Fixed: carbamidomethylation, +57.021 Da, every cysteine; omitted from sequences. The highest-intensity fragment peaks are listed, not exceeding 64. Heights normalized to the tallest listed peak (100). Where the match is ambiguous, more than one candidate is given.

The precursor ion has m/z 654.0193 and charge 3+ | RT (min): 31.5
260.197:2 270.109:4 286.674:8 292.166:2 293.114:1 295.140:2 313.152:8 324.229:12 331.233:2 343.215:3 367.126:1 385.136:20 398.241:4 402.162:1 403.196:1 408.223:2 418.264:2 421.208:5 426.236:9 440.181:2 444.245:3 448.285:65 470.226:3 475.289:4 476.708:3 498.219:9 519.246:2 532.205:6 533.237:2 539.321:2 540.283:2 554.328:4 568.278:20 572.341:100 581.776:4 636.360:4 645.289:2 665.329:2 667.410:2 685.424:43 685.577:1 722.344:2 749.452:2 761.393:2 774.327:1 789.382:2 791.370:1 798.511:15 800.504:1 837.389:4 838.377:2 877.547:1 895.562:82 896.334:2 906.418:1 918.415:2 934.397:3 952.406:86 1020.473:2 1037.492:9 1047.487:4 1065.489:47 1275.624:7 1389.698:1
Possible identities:
1) KYEFPGDDIPIIPGSALK, secure
Modified residues: none
Formula: C92H142N20O27
Error: +0.4 ppm
Explained intensity: 91%
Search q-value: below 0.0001
Observed mass: 1959.036 Da
Order not shown by the fragments: K1-Y2, L17-K18
Interpreted peaks: 260.197 [y2] | 270.109 [int(PGD)] | 286.674 [y6++] | 292.166 [b2] | 293.114 [int(YE)] | 313.152 [int(PGSA)] | 324.229 [int(IPI)] | 331.233 [y3] | 343.215 [y7++] | 385.136 [int(PGDD)] | 403.196 [b3-H2O] | 418.264 [y4] | 421.208 [b3] | 426.236 [int(PGSAL)] | 440.181 [int(YEF)] | 448.285 [y9++] | 475.289 [y5] | 476.708 [b8++] | 498.219 [int(PGDDI)] | 540.283 [a4] | 554.328 [y6-H2O] | 568.278 [b4] | 572.341 [y6] | 581.776 [b10++] | 665.329 [b5] | 667.410 [y7-H2O] | 685.424 [y7] | 722.344 [b6] | 798.511 [y8] | 877.547 [y9-H2O] | 895.562 [y9] | 934.397 [b8-H2O] | 952.406 [b8] | 1037.492 [a9] | 1047.487 [b9-H2O] | 1065.489 [b9] | 1275.624 [b11]

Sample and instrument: The biological source of the sample is Myxococcus xanthus DK 1622. Conditions of this sample: strain: DK1622 background; material: cells. The enzyme used for digestion was trypsin. Acquired on Orbitrap Exploris 480 with HCD.